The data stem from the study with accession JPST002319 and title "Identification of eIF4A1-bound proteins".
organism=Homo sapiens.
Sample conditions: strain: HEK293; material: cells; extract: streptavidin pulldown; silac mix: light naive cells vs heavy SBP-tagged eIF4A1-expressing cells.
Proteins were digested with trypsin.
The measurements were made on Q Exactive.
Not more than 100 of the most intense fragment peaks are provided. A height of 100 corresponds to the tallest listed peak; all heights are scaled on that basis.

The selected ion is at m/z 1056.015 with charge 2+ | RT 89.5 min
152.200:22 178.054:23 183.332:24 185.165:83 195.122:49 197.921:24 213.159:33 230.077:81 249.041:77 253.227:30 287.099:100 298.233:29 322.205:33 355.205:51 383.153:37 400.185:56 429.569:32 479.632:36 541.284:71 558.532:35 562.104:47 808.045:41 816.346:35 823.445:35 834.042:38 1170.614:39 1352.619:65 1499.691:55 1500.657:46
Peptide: VINDGLFYYEQDLWAEK[Label:13C(6)15N(2)], highly likely
Share of listed intensity explained: 35% | Cleavages seen: 5 of 16 | Observed mass: 2110.015 Da | Order taken from the database: V1-I2, N3-L6, Y8-L13, A15-K17
Identified fragments:
ion	m/z
a2+	185.165
b2+	213.159
internal NDG	287.099
y3+	355.205
y4+	541.284
y10+	1352.619
y11+	1499.691